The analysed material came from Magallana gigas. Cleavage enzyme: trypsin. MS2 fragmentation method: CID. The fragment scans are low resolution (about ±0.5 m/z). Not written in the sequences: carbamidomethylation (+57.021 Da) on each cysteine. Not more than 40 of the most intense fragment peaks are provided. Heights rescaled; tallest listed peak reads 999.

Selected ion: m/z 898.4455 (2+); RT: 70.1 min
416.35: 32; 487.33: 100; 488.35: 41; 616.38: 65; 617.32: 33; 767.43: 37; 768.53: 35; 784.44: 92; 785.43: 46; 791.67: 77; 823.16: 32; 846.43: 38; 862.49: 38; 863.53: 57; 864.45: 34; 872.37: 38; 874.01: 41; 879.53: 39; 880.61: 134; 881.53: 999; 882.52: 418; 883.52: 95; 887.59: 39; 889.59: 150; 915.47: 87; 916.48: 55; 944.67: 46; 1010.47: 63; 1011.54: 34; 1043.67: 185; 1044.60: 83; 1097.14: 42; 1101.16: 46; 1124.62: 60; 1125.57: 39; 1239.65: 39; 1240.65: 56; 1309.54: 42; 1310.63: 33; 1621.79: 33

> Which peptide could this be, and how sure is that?
ITIDNDNEPPAEAIQR 0.99

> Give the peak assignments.
y(3) (416.35); y(4) (487.33); y(4) iso1 (488.35); y(5) (616.38); y(5) iso1 (617.32); y(7)-NH3 (767.43); y(7) (784.44); y(7) iso1 (785.43); y(8)-H2O (863.53); y(8) (881.53); y(8) iso1 (882.52); prec-H2O++ (889.59); b(8) (915.47); b(8) iso1 (916.48); y(9) (1010.47); y(9) iso1 (1011.54); y(10) (1124.62); y(10) iso1 (1125.57); y(11) (1239.65); b(12) (1309.54); b(12) iso1 (1310.63); b(15) (1621.79)

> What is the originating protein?
non-specific serine/threonine protein kinase (A0A8W8LQI9), residues 232 to 247; number of other genes with the same peptide: 1.